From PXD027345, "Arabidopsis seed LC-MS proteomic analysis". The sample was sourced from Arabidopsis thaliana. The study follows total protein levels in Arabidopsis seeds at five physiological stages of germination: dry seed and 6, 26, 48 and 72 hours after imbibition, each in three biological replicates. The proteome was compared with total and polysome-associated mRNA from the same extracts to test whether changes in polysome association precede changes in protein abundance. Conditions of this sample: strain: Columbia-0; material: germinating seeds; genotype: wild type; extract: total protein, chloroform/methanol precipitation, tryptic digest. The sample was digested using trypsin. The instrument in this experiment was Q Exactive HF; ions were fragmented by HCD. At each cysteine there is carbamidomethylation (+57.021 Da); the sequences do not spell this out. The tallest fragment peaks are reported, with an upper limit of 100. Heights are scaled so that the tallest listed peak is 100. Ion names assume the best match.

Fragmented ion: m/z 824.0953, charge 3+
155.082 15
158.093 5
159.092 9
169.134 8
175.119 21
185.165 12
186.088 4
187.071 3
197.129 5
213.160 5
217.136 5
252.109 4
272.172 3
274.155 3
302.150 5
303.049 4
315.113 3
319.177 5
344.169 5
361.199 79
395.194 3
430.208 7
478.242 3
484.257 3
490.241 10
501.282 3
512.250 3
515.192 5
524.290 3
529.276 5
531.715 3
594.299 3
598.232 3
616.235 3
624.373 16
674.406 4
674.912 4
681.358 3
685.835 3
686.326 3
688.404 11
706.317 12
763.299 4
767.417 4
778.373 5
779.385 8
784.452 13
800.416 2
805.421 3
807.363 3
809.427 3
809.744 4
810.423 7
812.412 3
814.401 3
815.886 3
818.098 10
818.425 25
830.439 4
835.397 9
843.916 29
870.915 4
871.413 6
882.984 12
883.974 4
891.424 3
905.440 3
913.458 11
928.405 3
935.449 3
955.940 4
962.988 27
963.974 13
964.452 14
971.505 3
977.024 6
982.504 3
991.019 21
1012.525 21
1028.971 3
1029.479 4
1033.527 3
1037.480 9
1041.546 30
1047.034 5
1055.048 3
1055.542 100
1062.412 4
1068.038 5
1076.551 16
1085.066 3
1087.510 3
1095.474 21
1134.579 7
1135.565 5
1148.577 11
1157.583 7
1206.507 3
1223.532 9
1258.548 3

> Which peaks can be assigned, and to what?
y1 +R	175.12
y2 +W	361.20
y3 +E	490.24
y5 +SE	706.32
y8 +PYE	1095.47
y9 +Q	1223.53
y13(2+)	843.92
y15(2+) +VR	971.51
y17(2+) +QV	1085.07
b2 +GP	155.08
b3 +F	302.15
b4 +Q	430.21
b5 +V	529.28
b7 +VR	784.45
b11(2+)	624.37
b12(2+) +Q	688.40
b15(2+) +PYE	882.98
b17(2+) +SE	991.02
b18(2+) +E	1055.54
b19(2+) +W	1148.58
y1-NH3	158.09
y2-NH3	344.17
y9-NH3	1206.51
y13-NH3(2+)	835.40
y14-NH3(2+)	913.46
y15-NH3(2+)	962.99
y16-NH3(2+)	1012.53
y17-NH3(2+)	1076.55
b5-NH3	512.25
b7-NH3	767.42
b17-NH3(2+)	982.50
b18-NH3(2+)	1047.03
a3	274.16
a5	501.28
precursor-NH3(3+)	818.43
imm W	159.09

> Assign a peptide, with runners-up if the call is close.
GPFQVVRPPLRQPYESEEWR (almost certain)

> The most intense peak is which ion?
That peak, m/z 1055.542, is b18(2+): the first 18 residues (GPFQVVRPPLRQPYESEE), charge 2+.

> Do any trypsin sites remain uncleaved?
Cleavage did not occur after R11; the total is 1.